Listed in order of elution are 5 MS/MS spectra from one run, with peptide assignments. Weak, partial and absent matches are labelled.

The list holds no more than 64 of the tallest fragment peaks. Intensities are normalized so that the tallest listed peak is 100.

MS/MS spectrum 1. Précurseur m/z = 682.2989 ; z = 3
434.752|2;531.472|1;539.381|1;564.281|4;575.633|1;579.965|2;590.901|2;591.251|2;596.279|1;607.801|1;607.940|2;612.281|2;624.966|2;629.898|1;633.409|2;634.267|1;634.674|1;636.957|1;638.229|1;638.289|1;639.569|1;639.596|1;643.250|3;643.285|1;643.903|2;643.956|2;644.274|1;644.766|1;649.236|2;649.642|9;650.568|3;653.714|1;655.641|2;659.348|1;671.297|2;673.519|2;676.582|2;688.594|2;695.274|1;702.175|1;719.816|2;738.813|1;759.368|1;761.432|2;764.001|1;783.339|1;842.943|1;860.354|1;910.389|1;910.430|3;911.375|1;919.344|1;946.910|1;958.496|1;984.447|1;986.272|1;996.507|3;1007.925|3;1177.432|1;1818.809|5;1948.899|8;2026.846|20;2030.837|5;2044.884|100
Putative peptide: KPDREEIQMSNMGS(ph)NTK
P(correct): 55%
Runners-up: KPDREEIQMSNMGSNT(ph)K 25%; KPDREEIQMS(ph)NMGSNTK 10%
Too few site-determining ions to place the modification firmly.
Fragment assignments, taking the likeliest candidate: 564.281: b9 2+, 607.801: b10 2+, 649.642: parent-H3PO4 3+, 910.389: y15 2+, 996.507: b8, 1177.432: y10, 1818.809: y16-H3PO4, 2044.884: parent

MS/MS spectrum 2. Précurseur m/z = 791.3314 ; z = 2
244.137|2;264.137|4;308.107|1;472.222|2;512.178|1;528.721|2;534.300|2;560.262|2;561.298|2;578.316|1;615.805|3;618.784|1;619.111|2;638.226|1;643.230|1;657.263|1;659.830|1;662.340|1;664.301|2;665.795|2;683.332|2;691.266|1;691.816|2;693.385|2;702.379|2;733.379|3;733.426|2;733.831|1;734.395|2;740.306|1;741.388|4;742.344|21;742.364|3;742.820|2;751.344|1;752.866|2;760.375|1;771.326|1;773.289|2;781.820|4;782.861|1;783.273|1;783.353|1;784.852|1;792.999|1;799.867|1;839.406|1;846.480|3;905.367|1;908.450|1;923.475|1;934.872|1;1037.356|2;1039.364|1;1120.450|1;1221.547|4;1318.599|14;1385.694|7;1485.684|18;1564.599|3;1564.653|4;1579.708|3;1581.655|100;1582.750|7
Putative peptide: TKDS(ph)GS(ph)ISLQETR
P(correct): 75%
Runners-up: T(ph)KDSGS(ph)ISLQETR 10%; something else 15%
Too few site-determining ions to place the modification firmly.
Fragment assignments, taking the likeliest candidate: 512.178: b4, 638.226: b6-H3PO4, 691.816: y12-H3PO4 2+, 733.379: y6, 742.344: parent-H3PO4 2+, 846.480: y7, 1581.655: parent

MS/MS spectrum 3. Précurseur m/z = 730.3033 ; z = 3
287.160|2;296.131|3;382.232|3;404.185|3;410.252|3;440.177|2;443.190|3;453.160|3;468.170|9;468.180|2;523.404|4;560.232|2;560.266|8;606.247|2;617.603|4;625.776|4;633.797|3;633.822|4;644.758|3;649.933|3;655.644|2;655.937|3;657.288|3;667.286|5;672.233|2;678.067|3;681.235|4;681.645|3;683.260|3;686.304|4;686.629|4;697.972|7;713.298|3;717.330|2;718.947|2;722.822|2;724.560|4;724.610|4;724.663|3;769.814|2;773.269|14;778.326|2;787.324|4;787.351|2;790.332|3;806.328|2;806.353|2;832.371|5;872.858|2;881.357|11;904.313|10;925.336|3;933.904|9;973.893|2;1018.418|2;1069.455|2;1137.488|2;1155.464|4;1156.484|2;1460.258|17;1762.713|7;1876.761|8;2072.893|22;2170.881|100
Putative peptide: QPSDGMERPSSLMDSS(ph)QEK
P(correct): 50%
Runners-up: QPSDGMERPSSLMDS(ph)SQEK 35%
Too few site-determining ions to place the modification firmly.
Fragment assignments, taking the likeliest candidate: 468.170: b5-NH3, 560.266: y5-H3PO4, 644.758: y11 2+, 722.822: y12 2+, 773.269: y6, 778.326: y13-H2O 2+, 787.324: y13 2+, 806.328: y7-H3PO4, 832.371: y15-H3PO4 2+, 872.858: y15-NH3 2+, 881.357: y15 2+, 904.313: y7, 973.893: y17-NH3 2+, 1155.464: b11-NH3, 1876.761: y16

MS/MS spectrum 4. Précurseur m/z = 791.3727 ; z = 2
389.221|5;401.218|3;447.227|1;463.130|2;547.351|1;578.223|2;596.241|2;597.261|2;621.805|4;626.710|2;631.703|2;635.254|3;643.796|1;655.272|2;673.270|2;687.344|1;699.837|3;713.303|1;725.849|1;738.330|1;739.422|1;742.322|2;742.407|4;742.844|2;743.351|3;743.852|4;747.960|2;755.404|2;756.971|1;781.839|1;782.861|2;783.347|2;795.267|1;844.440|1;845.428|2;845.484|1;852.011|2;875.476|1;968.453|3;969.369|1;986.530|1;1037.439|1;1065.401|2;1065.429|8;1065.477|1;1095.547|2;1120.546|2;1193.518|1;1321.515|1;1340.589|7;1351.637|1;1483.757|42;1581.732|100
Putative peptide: IQFKPDDGIS(ph)PER
P(correct): 90%
Fragment assignments: 389.221: b3, 401.218: y3, 597.261: y10 2+, 621.805: y11-H3PO4 2+, 738.330: y6, 782.861: parent-NH3 2+, 1065.429: y9, 1095.547: y10-H3PO4, 1193.518: y10, 1340.589: y11, 1581.732: parent

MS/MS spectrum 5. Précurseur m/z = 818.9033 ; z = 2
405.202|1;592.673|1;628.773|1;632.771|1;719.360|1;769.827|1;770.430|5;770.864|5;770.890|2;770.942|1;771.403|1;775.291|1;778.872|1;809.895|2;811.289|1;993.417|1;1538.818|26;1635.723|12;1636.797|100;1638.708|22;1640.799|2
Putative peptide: TVS(ph)PDRLELEAAQK
P(correct): 45%
Runners-up: T(ph)VSPDRLELEAAQK 15%; something else 40%
Too few site-determining ions to place the modification firmly.
Fragment assignments, taking the likeliest candidate: 771.403: y7-NH3, 809.895: parent-H2O 2+, 1636.797: parent

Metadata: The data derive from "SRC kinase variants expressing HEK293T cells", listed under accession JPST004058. The analysed material came from Homo sapiens. HEK293T cells expressing GFP-fused SRC kinase domain variants were compared with GFP-only control cells. Phosphopeptides were enriched and analysed by phosphoproteomics to study the effects of the variants. Sample conditions: strain: HEK293T; material: cell lysate; extract: TiO2 phosphopeptide enrichment; genotype: GFP only (control). Peptides were generated by digestion with trypsin.